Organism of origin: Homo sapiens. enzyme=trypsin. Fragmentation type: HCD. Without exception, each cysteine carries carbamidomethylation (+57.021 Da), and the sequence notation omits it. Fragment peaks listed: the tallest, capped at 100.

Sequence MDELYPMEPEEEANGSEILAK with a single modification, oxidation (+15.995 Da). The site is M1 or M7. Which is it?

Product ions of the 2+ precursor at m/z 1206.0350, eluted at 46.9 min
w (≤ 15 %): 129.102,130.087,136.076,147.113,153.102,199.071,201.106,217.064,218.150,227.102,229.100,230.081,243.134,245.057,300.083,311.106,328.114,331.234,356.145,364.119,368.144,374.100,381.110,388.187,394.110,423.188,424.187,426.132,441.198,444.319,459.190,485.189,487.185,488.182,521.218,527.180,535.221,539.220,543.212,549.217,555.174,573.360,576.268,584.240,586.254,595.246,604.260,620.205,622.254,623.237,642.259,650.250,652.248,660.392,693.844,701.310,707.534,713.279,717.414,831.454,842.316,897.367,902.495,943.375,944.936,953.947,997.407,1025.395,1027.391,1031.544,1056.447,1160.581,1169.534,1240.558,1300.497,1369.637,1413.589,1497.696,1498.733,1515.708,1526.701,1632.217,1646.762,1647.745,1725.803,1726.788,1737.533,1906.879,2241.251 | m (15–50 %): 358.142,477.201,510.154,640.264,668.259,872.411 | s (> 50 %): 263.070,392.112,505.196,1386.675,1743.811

Modification at M1 explains b3+ at 392.112, b4+ at 505.196 and y16+ at 1743.811; modification at M7 does not. The modification is located at M1, i.e. M(+15.99)DELYPMEPEEEANGSEILAK.

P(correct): 99%
Identified fragments: 147.113 y1+, 218.150 y2+, 331.234 y3+, 444.319 y4+, 573.360 y5+, 660.392 y6+, 717.414 y7+, 831.454 y8+, 902.495 y9+, 1031.544 y10+, 1160.581 y11+, 1386.675 y13+, 693.844 y13++, 1515.708 y14+, 1646.762 y15+, 1743.811 y16+, 872.411 y16++, 1906.879 y17+, 953.947 y17++, 263.070 b2+, 392.112 b3+, 505.196 b4+, 668.259 b5+, 1025.395 b8+, 129.102 y1-H2O+, 130.087 y1-NH3+, 1369.637 y13-NH3+, 1497.696 y14-H2O+, 1725.803 y16-H2O+, 1726.788 y16-NH3+, 944.936 y17-H2O++, 199.071 b2-CH4SO+, 245.057 b2-H2O+, 328.114 b3-CH4SO+, 374.100 b3-H2O+, 441.198 b4-CH4SO+, 487.185 b4-H2O+, 604.260 b5-CH4SO+, 650.250 b5-H2O+, 701.310 b6-CH4SO+, 364.119 a3+, 477.201 a4+, 640.264 a5+, 997.407 a8+, 201.106 internal PM-CO, 227.102 internal EP, 229.100 internal PM, 243.134 internal EL, 356.145 internal EPE, 358.142 internal PME, 485.189 internal EPEE, 584.240 internal PMEPE, 713.279 internal PMEPEE, 136.076 immonium Y